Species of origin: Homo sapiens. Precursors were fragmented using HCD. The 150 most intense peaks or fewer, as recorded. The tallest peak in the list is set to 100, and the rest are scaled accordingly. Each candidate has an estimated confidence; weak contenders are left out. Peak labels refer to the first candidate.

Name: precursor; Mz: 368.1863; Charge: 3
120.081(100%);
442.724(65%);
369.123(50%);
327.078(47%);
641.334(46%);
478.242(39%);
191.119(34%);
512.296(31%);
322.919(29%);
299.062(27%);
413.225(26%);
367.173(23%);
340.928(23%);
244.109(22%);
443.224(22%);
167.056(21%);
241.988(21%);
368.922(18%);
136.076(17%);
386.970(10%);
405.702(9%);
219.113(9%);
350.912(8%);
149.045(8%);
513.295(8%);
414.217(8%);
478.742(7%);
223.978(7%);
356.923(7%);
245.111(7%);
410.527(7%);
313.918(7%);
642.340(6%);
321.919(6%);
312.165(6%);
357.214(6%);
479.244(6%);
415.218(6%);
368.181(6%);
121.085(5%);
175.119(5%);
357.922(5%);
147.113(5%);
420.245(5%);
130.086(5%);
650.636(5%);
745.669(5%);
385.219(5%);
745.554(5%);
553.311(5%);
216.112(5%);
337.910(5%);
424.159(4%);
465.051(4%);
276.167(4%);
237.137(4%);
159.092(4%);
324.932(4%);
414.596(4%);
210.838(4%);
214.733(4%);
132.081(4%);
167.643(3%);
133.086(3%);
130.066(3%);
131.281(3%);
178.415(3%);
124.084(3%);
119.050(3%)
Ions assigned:
m/z 175.119: y1 +R
m/z 276.167: y2 +T
m/z 413.225: y3 +H
m/z 512.296: y4 +V
m/z 641.334: y5 +E
m/z 414.217: y6^2 +W
m/z 442.724: y7^2 +G
m/z 478.242: y8^2 +A
m/z 219.113: b2 +FA
m/z 312.165: y5-H2O^2
m/z 405.702: y6-NH3^2
m/z 191.119: a2
m/z 216.112: int GW-CO
m/z 237.137: int VH
m/z 244.109: int GW
m/z 120.081: imm F
m/z 159.092: imm W
m/z 121.085: imm F+i
m/z 245.111: int GW+i
m/z 443.224: y7^2+i
m/z 478.742: y8^2+i
m/z 479.244: y8^2+2i
m/z 513.295: y4+i
m/z 642.340: y5+i
Shortlist:
1) FAGWEVHTR (confidence 99%)
Chemical formula: C51H71N15O13 | Mass error: +1.4 ppm | Share of listed intensity explained: 52% | Cleavages seen: 8 of 8 | From protein: Zinc finger CCCH-type with G patch domain-containing protein (ZGPAT, Q8N5A5) | Residues: 326-334 | Measured neutral mass: 1101.537 Da | Order not fixed by the main ion series: none